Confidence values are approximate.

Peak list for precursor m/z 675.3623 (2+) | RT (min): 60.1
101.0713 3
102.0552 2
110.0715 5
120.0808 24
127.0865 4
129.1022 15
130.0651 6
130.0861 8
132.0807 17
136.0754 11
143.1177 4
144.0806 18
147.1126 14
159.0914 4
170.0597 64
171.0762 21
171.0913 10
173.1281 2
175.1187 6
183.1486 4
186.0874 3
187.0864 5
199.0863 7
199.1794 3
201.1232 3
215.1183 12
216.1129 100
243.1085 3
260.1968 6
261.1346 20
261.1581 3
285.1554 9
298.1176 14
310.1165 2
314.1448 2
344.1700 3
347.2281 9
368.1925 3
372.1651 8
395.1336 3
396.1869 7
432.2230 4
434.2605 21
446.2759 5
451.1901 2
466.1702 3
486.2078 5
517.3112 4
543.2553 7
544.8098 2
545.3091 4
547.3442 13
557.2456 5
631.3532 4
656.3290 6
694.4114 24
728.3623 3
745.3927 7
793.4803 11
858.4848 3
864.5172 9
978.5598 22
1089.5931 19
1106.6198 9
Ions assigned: {"147.1126": "y1 +K", "260.1968": "y2 +L", "347.2281": "y3 +S", "434.2605": "y4 +S", "547.3442": "y5 +L", "694.4114": "y6 +F", "793.4803": "y7 +V", "864.5172": "y8 +A", "978.5598": "y9 +N", "1106.6198": "y10 +Q", "372.1651": "b2 +[+57.0215]-WQ", "486.2078": "b3 +N", "557.2456": "b4 +A", "129.1022": "y1-18", "130.0861": "y1-17", "1089.5931": "y10-17", "544.8098": "y10-18^2+", "216.1129": "a1", "344.1700": "a2", "173.1281": "LS-28 internal", "186.0874": "NA internal", "201.1232": "LS internal", "243.1085": "QN internal", "261.1581": "FL internal", "285.1554": "NAV internal", "314.1448": "QNA internal", "432.2230": "NAVF internal", "101.0713": "imm Q", "120.0808": "imm F", "159.0914": "imm W"}
Suggested sequence: [+57.0215]-WQNAVFLSSLK, 0.90
Modifications: carbamidomethylation on the N-terminus
Chemical formula: C63H96N16O17
Theoretical neutral mass: 1348.7139 Da
Matched intensity: 55%
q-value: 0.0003
Residues the ladder does not order: none

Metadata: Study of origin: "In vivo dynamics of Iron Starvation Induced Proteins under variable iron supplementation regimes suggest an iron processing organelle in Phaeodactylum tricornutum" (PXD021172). The origin of the sample is Phaeodactylum tricornutum. The digestion used trypsin. Instrument: Q Exactive Plus.